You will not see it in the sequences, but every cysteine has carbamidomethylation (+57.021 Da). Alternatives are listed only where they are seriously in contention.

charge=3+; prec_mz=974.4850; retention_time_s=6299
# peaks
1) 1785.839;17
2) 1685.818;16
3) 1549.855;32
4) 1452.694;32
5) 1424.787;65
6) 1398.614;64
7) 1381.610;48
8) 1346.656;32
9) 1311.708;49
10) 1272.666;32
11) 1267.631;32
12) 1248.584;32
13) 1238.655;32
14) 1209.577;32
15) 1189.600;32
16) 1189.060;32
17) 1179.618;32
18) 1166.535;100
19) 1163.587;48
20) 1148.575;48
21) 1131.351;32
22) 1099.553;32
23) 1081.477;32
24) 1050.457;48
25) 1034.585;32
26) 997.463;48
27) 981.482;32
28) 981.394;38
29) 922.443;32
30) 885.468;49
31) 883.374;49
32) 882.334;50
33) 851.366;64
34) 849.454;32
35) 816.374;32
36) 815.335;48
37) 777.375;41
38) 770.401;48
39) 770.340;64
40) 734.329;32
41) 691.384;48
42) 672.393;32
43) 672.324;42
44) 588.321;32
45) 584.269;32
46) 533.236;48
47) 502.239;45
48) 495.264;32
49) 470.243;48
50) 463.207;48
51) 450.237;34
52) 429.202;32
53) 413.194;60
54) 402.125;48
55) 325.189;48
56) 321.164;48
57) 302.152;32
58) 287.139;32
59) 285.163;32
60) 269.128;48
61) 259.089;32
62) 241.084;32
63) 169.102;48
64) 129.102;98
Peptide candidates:
1) SAAPYPLTPNSVLIVTMDTVSETANDSK (confidence 90%)
Chemical formula: C126H205N31O46S
Mass error: -1.5 ppm
Bond coverage: 8 of 27
Matched peaks: 463.207 is y4+, 851.366 is y8+, 1166.535 is y11+, 1398.614 is y13+, 1346.656 is y25++, 1099.553 is b11+, 1311.708 is b13+, 1424.787 is b14+, 129.102 is y1-H2O+, 1381.610 is y13-NH3+

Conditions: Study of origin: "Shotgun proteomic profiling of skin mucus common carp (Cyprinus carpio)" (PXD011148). Sample: Cyprinus carpio. Sample conditions: material: skin mucus; treatment: non-exposed control; group: non-exposed control. Enzyme: trypsin. Recorded on TripleTOF 5600.